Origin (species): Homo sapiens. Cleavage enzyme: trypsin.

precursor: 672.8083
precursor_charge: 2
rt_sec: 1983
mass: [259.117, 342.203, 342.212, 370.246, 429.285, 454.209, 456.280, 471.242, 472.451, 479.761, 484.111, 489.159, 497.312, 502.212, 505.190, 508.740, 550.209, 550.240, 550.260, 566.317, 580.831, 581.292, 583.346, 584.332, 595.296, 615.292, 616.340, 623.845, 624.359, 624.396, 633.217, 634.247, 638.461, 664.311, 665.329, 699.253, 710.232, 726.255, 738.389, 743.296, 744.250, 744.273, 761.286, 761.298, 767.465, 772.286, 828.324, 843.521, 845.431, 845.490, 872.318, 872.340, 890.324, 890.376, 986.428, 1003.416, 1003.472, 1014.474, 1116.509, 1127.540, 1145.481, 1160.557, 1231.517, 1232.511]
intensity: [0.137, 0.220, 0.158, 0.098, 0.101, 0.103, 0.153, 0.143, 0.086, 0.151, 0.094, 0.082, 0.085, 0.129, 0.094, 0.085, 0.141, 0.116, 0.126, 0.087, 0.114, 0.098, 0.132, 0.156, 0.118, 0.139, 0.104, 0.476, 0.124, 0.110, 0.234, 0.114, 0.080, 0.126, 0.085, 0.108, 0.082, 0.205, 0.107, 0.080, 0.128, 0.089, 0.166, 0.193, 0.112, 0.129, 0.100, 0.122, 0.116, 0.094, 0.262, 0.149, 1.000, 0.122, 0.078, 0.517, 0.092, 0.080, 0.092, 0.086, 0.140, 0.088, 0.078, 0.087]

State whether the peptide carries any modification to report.
Yes. Reportable: phosphorylation on Y8.

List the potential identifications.
LDLLEQEY[Phospho]NK, very strong

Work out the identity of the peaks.
633.217 [y4+], 761.286 [y5+ +Q], 890.324 [y6+ +E], 1003.416 [y7+ +L], 502.212 [y7++], 1116.509 [y8+ +L], 1231.517 [y9+ +D], 342.203 [b3+ +LDL], 584.332 [b5+ +LE], 744.250 [y5-NH3+], 872.318 [y6-H2O+], 550.240 [y8-NH3++], 566.317 [b5-H2O+], 1232.511 [y9+ iso1]

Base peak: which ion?
You are looking at y6+ at m/z 890.324, which corresponds to the last 6 residues (EQEYNK), charge 1+.